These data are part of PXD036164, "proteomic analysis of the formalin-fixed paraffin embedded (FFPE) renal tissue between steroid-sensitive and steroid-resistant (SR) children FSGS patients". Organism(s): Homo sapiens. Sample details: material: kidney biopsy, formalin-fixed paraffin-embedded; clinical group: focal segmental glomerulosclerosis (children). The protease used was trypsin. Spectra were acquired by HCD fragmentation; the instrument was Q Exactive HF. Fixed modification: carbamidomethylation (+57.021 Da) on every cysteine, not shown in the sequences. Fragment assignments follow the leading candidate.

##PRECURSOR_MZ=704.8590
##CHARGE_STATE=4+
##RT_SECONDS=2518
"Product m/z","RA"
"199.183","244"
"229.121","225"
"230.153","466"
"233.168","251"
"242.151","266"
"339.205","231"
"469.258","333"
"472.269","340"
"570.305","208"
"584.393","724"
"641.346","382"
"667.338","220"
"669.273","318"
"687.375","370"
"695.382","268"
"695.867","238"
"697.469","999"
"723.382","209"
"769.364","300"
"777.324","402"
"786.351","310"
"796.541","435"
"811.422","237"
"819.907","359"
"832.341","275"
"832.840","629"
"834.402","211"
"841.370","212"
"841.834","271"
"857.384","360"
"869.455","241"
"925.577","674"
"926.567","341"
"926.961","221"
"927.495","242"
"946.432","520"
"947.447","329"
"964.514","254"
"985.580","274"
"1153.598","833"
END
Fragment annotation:
ion	m/z
y3 +FFR	469.258
y6 +SDD	786.351
y7 +A	857.384
y12++	669.273
y14++ +SE	777.324
y15++ +Q	841.370
y17++ +PI	946.432
b6	584.393
b7 +I	697.469
b8 +V	796.541
b9 +E	925.577
y15-H2O++	832.341
y15-NH3++	832.840
int(AGI)	242.151
int(PIQ)	339.205
Proposed sequence: K[Methyl]TVAGIIVEPIQSEGGDNHASDDFFR (prob. 0.35); or other (prob. 0.65)
Neutral mass: 2815.407 Da